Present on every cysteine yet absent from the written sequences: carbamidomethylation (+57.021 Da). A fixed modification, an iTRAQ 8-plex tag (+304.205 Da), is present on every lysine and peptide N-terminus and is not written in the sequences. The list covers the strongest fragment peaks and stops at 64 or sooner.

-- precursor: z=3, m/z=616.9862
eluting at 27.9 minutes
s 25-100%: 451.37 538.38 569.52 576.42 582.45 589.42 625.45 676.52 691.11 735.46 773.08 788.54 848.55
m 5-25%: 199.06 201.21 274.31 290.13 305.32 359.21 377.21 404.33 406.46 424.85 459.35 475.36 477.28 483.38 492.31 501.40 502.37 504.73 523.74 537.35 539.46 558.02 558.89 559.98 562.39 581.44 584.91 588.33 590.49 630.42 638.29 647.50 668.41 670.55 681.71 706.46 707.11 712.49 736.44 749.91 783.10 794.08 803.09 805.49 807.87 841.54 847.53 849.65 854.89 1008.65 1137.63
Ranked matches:
- TAEEICESSSK, 0.99
Calculated mass: 1847.9396 Da | Mass error: -1.5 ppm | Bonds covered: 9 of 10
Peaks accounted for: b5 = 848.55 | y1 = 451.37 | y2 = 538.38 | b4 = 735.46 | b7 2+ = 569.52 | y3 = 625.45 | b10-H2O 2+ = 691.11 | b5 2+ = 424.85 | y4 = 712.49 | b6 2+ = 504.73 | b5 M+1 = 849.65 | b4 M+1 = 736.44 | b6 = 1008.65 | b9-H2O 2+ = 647.50 | b2-H2O = 459.35 | b7 = 1137.63 | y5 = 841.54 | y6-H2O 2+ = 492.31 | y6 2+ = 501.40 | y7 2+ = 558.02 | b2 = 477.28 | y2 M+1 = 539.46 | b3-H2O = 588.33 | b1 = 406.46

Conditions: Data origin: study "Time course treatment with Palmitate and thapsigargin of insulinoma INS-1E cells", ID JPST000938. Sample species: Rattus rattus. Protein cleavage by trypsin. Note that the data were acquired on LTQ Orbitrap Velos with CID fragmentation. Fragment m/z values are accurate only to about 0.5.